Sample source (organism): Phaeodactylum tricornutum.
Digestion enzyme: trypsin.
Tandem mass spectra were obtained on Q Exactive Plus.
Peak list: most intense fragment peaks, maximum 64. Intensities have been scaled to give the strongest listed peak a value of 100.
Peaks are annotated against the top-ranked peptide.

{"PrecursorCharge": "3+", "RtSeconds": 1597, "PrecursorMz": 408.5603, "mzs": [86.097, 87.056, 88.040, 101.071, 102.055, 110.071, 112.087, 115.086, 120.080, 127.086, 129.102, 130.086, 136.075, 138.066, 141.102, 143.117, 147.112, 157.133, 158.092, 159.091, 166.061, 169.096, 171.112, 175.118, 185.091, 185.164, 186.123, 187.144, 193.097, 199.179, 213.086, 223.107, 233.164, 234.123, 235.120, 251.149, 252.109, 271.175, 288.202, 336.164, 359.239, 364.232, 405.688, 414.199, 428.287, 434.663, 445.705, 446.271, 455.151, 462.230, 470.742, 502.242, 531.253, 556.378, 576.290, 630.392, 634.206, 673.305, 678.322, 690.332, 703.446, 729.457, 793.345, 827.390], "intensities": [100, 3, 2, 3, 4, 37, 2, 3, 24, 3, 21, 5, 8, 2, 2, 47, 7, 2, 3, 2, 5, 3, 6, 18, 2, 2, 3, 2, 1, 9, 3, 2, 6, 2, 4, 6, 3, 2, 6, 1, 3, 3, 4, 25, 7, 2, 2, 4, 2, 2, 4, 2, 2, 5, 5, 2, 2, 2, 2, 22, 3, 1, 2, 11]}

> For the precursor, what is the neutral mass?
1222.659 Da; that is (m/z − 1.00728) times 3.

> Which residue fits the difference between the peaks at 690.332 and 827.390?
The observed gap, 137.058, agrees with the residue mass of histidine (H), 137.059.

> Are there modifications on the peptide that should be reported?
Yes, this peptide carries carbamidomethylation on C7.

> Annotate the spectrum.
[(175.118, "y1"), (288.202, "y2"), (576.290, "y4"), (690.332, "y5"), (827.390, "y6"), (414.199, "y6²⁺"), (470.742, "y7²⁺"), (171.112, "b2"), (158.092, "y1-NH3"), (271.175, "y2-NH3"), (673.305, "y5-NH3"), (405.688, "y6-NH3²⁺"), (462.230, "y7-NH3²⁺"), (143.117, "a2"), (251.149, "int(IH)"), (252.109, "int(HN)"), (364.232, "int(LIH)"), (86.097, "Imm-L/I"), (87.056, "Imm-N"), (101.071, "Imm-Q"), (110.071, "Imm-H"), (112.087, "Imm-R-NH3")]

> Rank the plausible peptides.
1. GLLIHNC[Carbamidomethyl]QLR (prob. 99%)

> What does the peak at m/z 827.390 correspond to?
That peak, m/z 827.390, is y6: the last 6 residues (HNCQLR), charge 1+.